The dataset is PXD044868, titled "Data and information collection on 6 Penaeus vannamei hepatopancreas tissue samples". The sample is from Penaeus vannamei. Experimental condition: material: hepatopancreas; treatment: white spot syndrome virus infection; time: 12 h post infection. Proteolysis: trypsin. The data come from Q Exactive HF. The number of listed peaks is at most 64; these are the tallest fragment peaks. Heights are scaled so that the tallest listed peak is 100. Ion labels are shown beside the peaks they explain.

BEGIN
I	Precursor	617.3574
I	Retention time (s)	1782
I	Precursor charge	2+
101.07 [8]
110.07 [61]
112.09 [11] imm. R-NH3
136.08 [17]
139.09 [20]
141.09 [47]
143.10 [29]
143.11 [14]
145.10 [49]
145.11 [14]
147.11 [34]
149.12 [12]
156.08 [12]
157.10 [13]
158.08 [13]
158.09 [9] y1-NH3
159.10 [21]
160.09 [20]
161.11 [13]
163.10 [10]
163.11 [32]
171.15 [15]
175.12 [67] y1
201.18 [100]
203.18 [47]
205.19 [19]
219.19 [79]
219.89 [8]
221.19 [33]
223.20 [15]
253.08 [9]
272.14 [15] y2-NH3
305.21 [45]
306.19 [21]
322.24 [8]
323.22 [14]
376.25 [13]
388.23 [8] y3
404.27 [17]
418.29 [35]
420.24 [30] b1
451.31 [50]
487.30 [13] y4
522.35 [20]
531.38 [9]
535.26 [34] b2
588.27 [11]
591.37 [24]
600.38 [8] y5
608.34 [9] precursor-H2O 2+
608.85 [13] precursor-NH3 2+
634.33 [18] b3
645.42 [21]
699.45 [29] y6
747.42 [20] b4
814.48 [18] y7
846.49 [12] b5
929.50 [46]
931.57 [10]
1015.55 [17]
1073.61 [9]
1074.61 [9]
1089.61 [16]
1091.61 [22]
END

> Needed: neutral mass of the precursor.
1232.700 Da, the result of (m/z minus 1.00728) times 2.

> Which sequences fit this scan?
[iTRAQ8plex]-DDVIVVNR (0.99)